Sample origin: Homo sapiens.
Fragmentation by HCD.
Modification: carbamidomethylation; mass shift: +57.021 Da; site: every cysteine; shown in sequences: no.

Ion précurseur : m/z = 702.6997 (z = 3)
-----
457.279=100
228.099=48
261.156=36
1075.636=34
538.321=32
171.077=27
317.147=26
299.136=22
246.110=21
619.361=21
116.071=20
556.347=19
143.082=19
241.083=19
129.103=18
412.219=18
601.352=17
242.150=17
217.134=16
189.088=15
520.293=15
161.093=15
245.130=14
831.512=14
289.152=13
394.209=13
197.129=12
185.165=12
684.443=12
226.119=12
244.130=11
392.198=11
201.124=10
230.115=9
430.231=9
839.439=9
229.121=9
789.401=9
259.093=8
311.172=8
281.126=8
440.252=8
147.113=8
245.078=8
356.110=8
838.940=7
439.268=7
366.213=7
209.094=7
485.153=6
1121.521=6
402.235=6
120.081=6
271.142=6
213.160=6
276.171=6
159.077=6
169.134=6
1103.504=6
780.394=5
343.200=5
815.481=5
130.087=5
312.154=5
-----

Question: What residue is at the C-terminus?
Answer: Lysine, symbol K.

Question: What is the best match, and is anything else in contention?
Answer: STGALVEEEDPFFKVPVNK
Probability: 0.99

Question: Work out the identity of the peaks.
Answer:
147.113: y1
261.156: y2
457.279: y4
556.347: y5
684.443: y6
831.512: y7
1075.636: y9
538.321: y9^2
789.401: y13^2
838.940: y14^2
189.088: b2
246.110: b3
317.147: b4
430.231: b5
129.103: y1-H2O
130.087: y1-NH3
244.130: y2-NH3
343.200: y3-NH3
439.268: y4-H2O
440.252: y4-NH3
780.394: y13-H2O^2
171.077: b2-H2O
228.099: b3-H2O
299.136: b4-H2O
412.219: b5-H2O
161.093: a2
289.152: a4
402.235: a5
159.077: int(TG)
169.134: int(VP-CO)
185.165: int(LV-CO)
197.129: int(VP)
201.124: int(VE-CO)
213.160: int(LV)
217.134: int(PF-CO)
229.121: int(VE)
230.115: int(TGA)
241.083: int(EE-H2O)
242.150: int(GAL)
245.078: int(ED)
245.130: int(PF)
259.093: int(EE)
276.171: int(FK)
311.172: int(PVN)
392.198: int(PFF)
520.293: int(PFFK)
619.361: int(PFFKV)
120.081: imm F
839.439: y14^2 isotope

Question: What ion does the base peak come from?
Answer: The ion observed at m/z 457.279 is y4. It represents the last 4 residues (PVNK), charge 1+.